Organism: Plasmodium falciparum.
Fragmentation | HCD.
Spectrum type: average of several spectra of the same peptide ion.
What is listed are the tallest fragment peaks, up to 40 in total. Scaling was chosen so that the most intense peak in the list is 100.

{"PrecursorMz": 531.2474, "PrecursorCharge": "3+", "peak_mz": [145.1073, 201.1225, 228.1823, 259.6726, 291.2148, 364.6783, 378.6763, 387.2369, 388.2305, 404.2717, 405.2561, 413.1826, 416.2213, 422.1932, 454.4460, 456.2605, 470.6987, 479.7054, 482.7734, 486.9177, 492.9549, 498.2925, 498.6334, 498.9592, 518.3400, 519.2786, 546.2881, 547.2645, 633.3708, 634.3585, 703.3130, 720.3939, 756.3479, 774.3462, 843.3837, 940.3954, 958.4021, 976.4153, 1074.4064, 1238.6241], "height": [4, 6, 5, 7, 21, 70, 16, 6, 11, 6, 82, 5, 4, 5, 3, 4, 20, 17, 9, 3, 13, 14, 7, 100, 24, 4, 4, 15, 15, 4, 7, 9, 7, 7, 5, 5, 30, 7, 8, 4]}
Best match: [iTRAQ4plex]-LEC[Carbamidomethyl]SS[Phospho]ASDINK[iTRAQ4plex] (uncertain, 50%); [iTRAQ4plex]-LEC[Carbamidomethyl]S[Phospho]SASDINK[iTRAQ4plex] (uncertain, 45%)
Explained peaks (top candidate):
- cleaved tag, 145.11
- y3++, 259.67
- y1, 291.21
- b2, 387.24
- y2-NH3, 388.23
- y2, 405.26
- y7-H2O++, 470.70
- y7++, 479.71
- y3, 518.34
- a3, 519.28
- b3, 547.26
- y4, 633.37
- b5-H3PO4, 703.31
- y5, 720.39
- b6-H3PO4, 774.35
- y7-H2O, 940.40
- y7, 958.40
- b8-H3PO4, 976.42
- b8, 1074.41